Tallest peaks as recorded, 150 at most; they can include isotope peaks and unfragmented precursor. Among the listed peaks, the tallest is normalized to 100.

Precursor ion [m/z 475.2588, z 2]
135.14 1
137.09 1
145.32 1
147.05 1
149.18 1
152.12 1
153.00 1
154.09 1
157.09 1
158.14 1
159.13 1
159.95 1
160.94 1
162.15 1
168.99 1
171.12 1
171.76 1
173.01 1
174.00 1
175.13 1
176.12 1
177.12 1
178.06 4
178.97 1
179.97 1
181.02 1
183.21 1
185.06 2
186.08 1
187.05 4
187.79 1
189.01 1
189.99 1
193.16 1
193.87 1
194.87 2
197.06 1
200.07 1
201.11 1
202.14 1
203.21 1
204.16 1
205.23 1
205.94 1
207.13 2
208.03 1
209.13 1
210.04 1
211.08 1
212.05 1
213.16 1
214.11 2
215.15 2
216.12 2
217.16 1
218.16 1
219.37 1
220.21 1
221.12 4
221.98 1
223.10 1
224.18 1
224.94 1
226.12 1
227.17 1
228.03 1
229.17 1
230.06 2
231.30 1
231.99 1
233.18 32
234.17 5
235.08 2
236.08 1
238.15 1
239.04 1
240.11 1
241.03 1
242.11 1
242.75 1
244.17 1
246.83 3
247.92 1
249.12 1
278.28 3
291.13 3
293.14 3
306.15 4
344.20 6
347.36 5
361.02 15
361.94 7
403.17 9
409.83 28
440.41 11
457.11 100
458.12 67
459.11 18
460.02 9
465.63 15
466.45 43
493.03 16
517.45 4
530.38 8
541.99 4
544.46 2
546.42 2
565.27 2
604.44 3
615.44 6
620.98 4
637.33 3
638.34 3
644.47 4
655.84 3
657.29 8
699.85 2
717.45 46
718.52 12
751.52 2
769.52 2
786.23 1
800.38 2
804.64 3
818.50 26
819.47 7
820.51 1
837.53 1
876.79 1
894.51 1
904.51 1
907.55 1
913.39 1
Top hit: (cam)-HPQPSITL, 35%; H(cam)PQPSITL, 30%; other, 35%
Positional isomers that this scan does not fully resolve.
Annotated peaks for the first candidate:
- 233.18: y2
- 530.38: y5
- 517.45: b4
- 604.44: b5
- 717.45: b6
- 818.50: b7
- 409.83: b7(2+)
- 403.17: b3-17
- 800.38: b7-18
- 466.45: p-18(2+)
- 718.52: b6 iso1
- 819.47: b7 iso1

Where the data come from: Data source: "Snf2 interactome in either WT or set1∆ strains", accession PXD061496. Derived from Saccharomyces cerevisiae. Sample conditions: material: Snf2-GFP affinity purification; extract: GFP nanobody pull-down, in-gel trypsin digest. Cleaved with trypsin. The measurements were made on Orbitrap Fusion. Low-resolution MS/MS; allow 0.5 m/z on fragment masses.